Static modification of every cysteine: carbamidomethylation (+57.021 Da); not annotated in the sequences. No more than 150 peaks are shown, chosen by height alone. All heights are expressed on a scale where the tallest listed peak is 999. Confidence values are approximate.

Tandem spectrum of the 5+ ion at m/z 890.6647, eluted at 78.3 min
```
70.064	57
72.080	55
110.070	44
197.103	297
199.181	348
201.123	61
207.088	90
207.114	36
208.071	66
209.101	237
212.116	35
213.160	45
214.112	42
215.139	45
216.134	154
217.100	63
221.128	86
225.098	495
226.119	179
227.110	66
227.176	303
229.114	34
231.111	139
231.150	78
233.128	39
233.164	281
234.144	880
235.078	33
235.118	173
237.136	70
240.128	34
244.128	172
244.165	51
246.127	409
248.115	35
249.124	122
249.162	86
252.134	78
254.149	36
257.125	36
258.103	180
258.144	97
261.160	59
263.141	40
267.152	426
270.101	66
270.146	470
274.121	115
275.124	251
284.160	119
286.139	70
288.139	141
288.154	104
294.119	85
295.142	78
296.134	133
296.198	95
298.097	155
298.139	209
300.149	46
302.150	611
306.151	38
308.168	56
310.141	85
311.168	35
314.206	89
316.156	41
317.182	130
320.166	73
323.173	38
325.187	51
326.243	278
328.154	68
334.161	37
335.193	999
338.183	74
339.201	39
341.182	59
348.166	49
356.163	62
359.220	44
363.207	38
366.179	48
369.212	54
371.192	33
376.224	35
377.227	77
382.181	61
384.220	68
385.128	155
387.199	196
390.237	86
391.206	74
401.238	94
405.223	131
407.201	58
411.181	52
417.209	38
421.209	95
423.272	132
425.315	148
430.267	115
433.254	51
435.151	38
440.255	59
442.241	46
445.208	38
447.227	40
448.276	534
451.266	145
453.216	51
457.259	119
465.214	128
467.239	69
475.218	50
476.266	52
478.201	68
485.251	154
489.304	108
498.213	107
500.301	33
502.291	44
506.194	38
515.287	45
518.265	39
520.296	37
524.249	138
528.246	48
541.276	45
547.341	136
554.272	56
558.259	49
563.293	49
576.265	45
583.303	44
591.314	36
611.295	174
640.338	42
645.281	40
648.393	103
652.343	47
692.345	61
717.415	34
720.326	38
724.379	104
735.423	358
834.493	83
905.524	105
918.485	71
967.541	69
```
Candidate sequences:
#1 LLSHCLLVTLACHHPTEFTPAVHASLDKFFTAVSTVLTSK (confidence 0.90)
PTMs: only the fixed ones | Share of listed intensity explained: 42% | Bond coverage: 14 of 39 | Neutral mass: 4448.287 Da | Stretches of unproven order: L7-L26, D27-T31, S39-K40
Identified fragments: 70.064 imm(P); 72.080 imm(V); 110.070 imm(H); 199.181 a2; 216.134 y2-H2O; 227.176 b2; 234.144 y2; 252.134 int TPA-H2O; 258.144 int AVS; 270.146 int TPA; 288.154 int VST; 296.134 int HAS; 296.198 b3-H2O; 306.151 b5²⁺; 314.206 b3; 317.182 y3-H2O; 326.243 int LLV; 335.193 y3; 338.183 int LSH; 369.212 int TPAV; 385.128 int SHC; 401.238 int STVL; 405.223 int PAVH; 411.181 int HCL; 423.272 a4; 430.267 y4-H2O; 433.254 b4-H2O; 448.276 y4; 451.266 b4; 475.218 int PTEF; 498.213 int LSHC; 506.194 int ACHH; 515.287 y14³⁺; 547.341 y5; 563.293 int PAVHAS; 576.265 int PTEFT; 583.303 a5; 611.295 b5; 648.393 y6; 717.415 y7-H2O; 724.379 b6; 735.423 y7; 834.493 y8; 905.524 y9

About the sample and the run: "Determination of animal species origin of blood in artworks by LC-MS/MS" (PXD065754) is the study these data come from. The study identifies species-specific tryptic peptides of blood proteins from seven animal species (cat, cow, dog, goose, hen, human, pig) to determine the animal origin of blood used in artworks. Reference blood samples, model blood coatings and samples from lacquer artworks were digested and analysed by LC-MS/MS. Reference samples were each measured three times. The sample: extract: tryptic peptide digest. The proteins underwent trypsin digestion. Acquisition instrument: timsTOF HT.